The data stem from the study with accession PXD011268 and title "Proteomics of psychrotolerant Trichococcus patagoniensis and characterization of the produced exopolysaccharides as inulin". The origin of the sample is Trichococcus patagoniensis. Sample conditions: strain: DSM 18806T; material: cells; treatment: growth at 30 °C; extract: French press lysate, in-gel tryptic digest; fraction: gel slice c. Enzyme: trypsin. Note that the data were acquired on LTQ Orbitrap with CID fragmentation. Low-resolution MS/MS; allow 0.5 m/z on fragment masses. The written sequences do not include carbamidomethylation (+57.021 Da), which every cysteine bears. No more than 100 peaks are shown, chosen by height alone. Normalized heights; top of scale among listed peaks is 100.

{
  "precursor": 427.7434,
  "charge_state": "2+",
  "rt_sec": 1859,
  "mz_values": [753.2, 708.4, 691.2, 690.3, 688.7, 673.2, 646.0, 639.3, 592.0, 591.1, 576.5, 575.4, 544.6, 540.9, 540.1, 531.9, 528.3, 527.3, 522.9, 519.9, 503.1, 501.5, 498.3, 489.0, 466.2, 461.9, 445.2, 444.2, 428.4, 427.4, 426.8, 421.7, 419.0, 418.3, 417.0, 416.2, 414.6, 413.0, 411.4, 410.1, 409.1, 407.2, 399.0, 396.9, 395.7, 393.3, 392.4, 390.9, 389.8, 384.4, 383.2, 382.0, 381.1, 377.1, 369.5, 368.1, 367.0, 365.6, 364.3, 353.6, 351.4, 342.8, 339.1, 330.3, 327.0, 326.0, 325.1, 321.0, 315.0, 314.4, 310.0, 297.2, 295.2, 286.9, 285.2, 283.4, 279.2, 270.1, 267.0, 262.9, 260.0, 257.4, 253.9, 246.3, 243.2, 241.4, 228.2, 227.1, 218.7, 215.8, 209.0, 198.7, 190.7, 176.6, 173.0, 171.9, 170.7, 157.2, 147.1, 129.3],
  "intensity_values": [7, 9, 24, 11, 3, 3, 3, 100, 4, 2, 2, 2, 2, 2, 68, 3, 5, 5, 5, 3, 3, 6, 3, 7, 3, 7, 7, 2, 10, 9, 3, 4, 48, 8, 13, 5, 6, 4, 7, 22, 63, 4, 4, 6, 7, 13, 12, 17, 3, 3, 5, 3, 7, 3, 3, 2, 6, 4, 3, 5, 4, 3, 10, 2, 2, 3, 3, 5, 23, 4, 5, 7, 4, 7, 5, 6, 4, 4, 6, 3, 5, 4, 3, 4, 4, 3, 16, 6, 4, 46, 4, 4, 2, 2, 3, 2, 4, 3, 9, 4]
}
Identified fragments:
147.1 y_1+
393.3 y_3+
540.1 y_4+
639.3 y_5+
215.8 b_2+
315.0 b_3+
708.4 b_6+
228.2 y_2-H2O+
591.1 b_5-H2O+
690.3 b_6-H2O+
691.2 b_6-NH3+
419.0 precursor-H2O++
540.9 y_4+ 13C
Possible identities:
1. TNVFFVK (confidence 99%)
PTMs: none
Precursor error: +2.9 ppm
Matched intensity: 44%
Backbone bonds with an ion: 4 of 6
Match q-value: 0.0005
Source protein: Branched-chain amino acid aminotransferase (C8U37_12511, A0A2T5IAU0)
Protein's organism: Trichococcus patagoniensis
Order taken from the database: T1-N2, F5-V6